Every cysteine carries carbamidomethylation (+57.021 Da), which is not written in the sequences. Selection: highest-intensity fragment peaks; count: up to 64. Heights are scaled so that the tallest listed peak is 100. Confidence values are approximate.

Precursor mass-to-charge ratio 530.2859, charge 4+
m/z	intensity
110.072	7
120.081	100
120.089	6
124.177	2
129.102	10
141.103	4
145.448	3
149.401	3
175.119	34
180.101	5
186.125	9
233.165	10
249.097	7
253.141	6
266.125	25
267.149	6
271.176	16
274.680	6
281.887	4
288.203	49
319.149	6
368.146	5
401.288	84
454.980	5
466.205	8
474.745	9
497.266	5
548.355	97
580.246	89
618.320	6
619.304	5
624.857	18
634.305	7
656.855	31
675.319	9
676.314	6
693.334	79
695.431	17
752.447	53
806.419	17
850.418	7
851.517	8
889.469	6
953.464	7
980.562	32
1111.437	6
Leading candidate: HQAENLLM[+15.9949]GKEVGFFIIR, probability 0.99
Mods: oxidation on M8
Elemental formula: C96H152N26O26S
Calculated mass: 2117.1092 Da
Bonds covered: 14 of 17
Protein: GRB2-related adapter protein 2 (GRAP2, O75791)
Protein positions: 66-83
Observed mass: 2117.114 Da
Order not fixed by the main ion series: H1-Q2, A3-E4, G9-K10
Peak annotations: imm. F (120.081) | y4+ (548.355) | b5+ (580.246) | y3+ (401.288) | b6+ (693.334) | y6+ (752.447) | y2+ (288.203) | y1+ (175.119) | y8+ (980.562) | y11++ (656.855) | b2+ (266.125) | y11-CH4SO++ (624.857) | b7+ (806.419) | y5+ (695.431) | y2-NH3+ (271.176) | b6-H2O+ (675.319) | internal-GK (186.125) | y7+ (851.517) | b4+ (466.205) | b15-H2O++ (850.418) | b8+ (953.464) | b11++ (634.305) | b2-NH3+ (249.097) | imm. H (110.072) | b6-NH3+ (676.314) | b3-H2O+ (319.149) | y4++ (274.680)

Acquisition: The origin of the sample is Homo sapiens. Proteins were subjected to digestion with trypsin. The fragmentation method was HCD.